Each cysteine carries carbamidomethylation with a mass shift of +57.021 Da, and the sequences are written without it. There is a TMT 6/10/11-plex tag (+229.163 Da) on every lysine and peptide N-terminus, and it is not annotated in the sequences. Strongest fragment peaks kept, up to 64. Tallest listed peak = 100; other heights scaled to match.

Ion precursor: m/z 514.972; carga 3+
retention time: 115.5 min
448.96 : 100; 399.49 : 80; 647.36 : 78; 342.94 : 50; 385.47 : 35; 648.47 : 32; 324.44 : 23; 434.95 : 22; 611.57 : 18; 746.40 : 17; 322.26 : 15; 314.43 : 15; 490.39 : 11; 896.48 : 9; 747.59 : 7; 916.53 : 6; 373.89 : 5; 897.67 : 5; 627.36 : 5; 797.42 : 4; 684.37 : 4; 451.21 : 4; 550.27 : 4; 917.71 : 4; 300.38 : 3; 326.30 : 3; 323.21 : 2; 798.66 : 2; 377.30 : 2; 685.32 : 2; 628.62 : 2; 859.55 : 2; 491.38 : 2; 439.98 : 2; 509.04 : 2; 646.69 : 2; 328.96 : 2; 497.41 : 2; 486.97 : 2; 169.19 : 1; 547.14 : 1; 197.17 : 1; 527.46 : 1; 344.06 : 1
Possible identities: {"FLHGIVPVEFR": "secure"}
Formula: C72[13C]4H116N17[15N]O16
Matched intensity: 86%
Cleavages seen: 9 of 10
Source protein: UDP-N-acetylglucosamine--dolichyl-phosphate N-acetylglucosaminephosphotransferase (PAPYR_813, A0ABQ8UUJ2)
Residues: 301-311
Taxon: Paratrimastix pyriformis
Measured neutral mass: 1541.894 Da
Stretches of unproven order: F10-R11
Annotation: 314.43 = b3²⁺, 322.26 = y2, 324.44 = y5²⁺, 342.94 = b4²⁺, 373.89 = y6²⁺, 377.30 = b1, 399.49 = b5²⁺, 448.96 = b6²⁺, 451.21 = y3, 490.39 = b2, 491.38 = b2+i, 550.27 = y4, 611.57 = b9²⁺, 627.36 = b3, 647.36 = y5, 648.47 = y5+i, 684.37 = b4, 685.32 = b4+i, 746.40 = y6, 747.59 = y6+i, 797.42 = b5, 859.55 = y7, 896.48 = b6, 897.67 = b6+i, 916.53 = y8, 917.71 = y8+i

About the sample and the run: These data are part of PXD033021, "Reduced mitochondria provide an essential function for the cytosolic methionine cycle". Taxonomy: Paratrimastix pyriformis. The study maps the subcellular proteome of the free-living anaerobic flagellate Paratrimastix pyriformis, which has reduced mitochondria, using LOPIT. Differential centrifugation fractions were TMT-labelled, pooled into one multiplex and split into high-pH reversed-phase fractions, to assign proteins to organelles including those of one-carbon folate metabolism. The proteins had been digested by trypsin. Setup: Orbitrap Fusion, CID. Expect fragment mass errors of up to 0.5 m/z.